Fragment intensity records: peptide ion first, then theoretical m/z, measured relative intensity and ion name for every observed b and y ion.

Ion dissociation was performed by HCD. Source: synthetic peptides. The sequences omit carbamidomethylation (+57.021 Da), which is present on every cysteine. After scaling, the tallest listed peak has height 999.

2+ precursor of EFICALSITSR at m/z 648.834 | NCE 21
262.151 143 y2
277.118 619 b2
363.199 380 y3
390.202 285 b3
454.237 333 y8++
476.283 238 y4
510.779 666 y9++
550.233 95 b4
563.315 999 y5
621.270 190 b5
676.399 619 y6
734.354 143 b6
747.436 571 y7
907.467 951 y8
1020.551 285 y9

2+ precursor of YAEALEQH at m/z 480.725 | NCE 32
156.077 999 y1
235.108 929 b2
263.635 50 y4++
284.135 400 y2
364.150 240 b3
413.178 420 y3
435.187 70 b4
526.262 480 y4
597.299 749 y5
726.342 689 y6
797.379 440 y7

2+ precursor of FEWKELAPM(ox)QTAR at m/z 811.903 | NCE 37
175.119 256 y1
246.156 102 y2
277.118 819 b2
347.204 128 y3
360.179 51 y6++
463.198 179 b3
475.262 102 y4
580.808 128 y10++
591.293 102 b4
719.350 999 y6
720.335 640 b5
790.388 640 y7
833.419 128 b6
903.472 615 y8
904.456 256 b7
1032.514 768 y9
1160.609 179 y10
1346.688 51 y11

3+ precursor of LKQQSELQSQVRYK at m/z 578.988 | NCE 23
242.186 333 b2
683.360 333 y11++
747.389 999 y12++

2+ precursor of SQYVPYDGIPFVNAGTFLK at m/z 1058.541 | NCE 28
147.113 20 y1
216.098 470 b2
260.197 20 y2
379.161 999 b3
478.230 290 b4
565.334 40 y5
575.282 20 b5
636.372 40 y6
750.414 80 y7
819.930 260 y15++
849.483 20 y8
869.464 80 y16++
1023.478 100 b9
1093.604 659 y10
1263.710 100 y12
1378.737 60 y13
1638.853 380 y15

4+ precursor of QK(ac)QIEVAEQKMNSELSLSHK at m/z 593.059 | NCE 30
147.113 330 y1
299.171 200 b2
335.182 60 b5++
371.204 200 y3
427.230 110 b3
534.603 210 y14+++
540.314 310 b4
571.320 839 y5
637.332 220 y11++
669.357 529 b5
684.404 400 y6
701.361 210 y12++
765.883 300 y13++
768.425 320 b6
801.401 999 y14++
839.462 90 b7
850.935 450 y15++
915.457 90 y16++
1014.521 100 y9

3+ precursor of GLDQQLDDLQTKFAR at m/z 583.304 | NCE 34
171.113 559 b2
175.119 230 y1
246.156 210 y2
261.163 20 y4++
286.140 250 b3
311.687 30 y5++
375.716 90 y6++
393.224 539 y3
414.198 70 b4
432.259 420 y7++
489.772 500 y8++
521.319 300 y4
542.257 40 b5
547.285 859 y9++
603.828 999 y10++
622.367 799 y5
655.341 10 b6
667.857 240 y11++
731.886 60 y12++
750.426 589 y6
789.400 260 y13++
863.510 310 y7
978.537 270 y8
1093.564 529 y9
1206.648 250 y10
1334.706 60 y11

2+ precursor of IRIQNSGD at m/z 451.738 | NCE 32
134.045 989 y1
191.066 609 y2
256.171 40 b4++
270.192 420 b2
278.098 170 y3
313.193 50 b5++
356.709 80 b6++
383.277 190 b3
392.141 60 y4
511.335 879 b4
625.378 999 b5
712.410 390 b6
769.432 350 b7
789.385 90 y7